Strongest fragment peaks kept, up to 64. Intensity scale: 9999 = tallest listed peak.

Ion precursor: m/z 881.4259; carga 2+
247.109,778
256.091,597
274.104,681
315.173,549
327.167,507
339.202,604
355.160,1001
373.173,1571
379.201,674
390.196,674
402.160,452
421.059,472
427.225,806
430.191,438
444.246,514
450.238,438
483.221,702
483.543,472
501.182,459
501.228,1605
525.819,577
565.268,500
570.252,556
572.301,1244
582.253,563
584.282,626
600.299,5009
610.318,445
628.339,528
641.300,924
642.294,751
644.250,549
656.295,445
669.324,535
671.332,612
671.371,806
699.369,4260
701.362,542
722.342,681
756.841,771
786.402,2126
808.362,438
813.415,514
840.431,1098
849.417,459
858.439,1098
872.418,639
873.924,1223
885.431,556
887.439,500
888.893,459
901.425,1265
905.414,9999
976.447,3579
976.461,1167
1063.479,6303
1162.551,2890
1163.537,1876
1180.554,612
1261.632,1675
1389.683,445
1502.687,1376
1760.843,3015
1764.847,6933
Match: ADSVQVVSAPSSWSDAR
Probability: 99%
Modified residues: none; Formula: C74H116N22O28; Matched intensity: 54%; Cleavages seen: 8 of 16; From protein: Vitamin B12-dependent ribonucleotide reductase (CCNA_01966, A0A0H3C970); Protein positions: 22-38; Neutral mass: 1760.837 Da; Order taken from the database: A1-S3, S11-R17
Peaks accounted for:
* 808.362 = y7
* 905.414 = y8
* 976.447 = y9
* 1063.479 = y10
* 1162.551 = y11
* 1261.632 = y12
* 1389.683 = y13
* 274.104 = b3
* 373.173 = b4
* 501.228 = b5
* 600.299 = b6
* 699.369 = b7
* 786.402 = b8
* 256.091 = b3-H2O
* 355.160 = b4-H2O
* 483.221 = b5-H2O
* 572.301 = a6
* 671.371 = a7
* 872.418 = p-H2O++

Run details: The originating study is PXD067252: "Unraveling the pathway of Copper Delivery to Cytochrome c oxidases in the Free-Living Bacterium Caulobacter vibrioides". The sample analysed here came from Caulobacter vibrioides NA1000. Recorded for this sample: strain: NA1000; material: whole cells. Peptides were produced with trypsin as the protease. Instrument for these spectra: timsTOF Pro.